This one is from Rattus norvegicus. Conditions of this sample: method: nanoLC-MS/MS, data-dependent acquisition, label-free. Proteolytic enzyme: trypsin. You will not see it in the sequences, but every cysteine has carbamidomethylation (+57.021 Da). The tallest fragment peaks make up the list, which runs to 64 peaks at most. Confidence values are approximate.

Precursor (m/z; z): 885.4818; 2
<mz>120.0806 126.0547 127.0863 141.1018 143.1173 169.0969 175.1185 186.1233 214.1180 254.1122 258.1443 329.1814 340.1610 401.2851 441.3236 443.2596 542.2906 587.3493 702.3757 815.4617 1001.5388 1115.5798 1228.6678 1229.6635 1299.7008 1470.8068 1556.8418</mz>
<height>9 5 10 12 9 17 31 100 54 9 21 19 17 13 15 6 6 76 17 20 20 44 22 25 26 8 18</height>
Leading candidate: NVSGLAINWIDGEILR (confidence 0.99)
Modifications: none; Calculated mass: 1768.9472 Da; Error: +1.1 ppm; Explained intensity: 84%; Backbone bonds with an ion: 10 of 15; Source protein: Pro-epidermal growth factor (Egf, P07522); Order taken from the database: N1-V2, S3-L5, G12-E13
Peaks accounted for: {"175.12": "y1", "401.29": "y3", "587.35": "y5", "702.38": "y6", "815.46": "y7", "1001.54": "y8", "1115.58": "y9", "1228.67": "y10", "1299.70": "y11", "1556.84": "y14", "214.12": "b2", "542.29": "b6", "340.16": "b4-H2O", "186.12": "a2", "258.14": "int SGL", "329.18": "int SGLA", "1229.66": "y10 isotope"}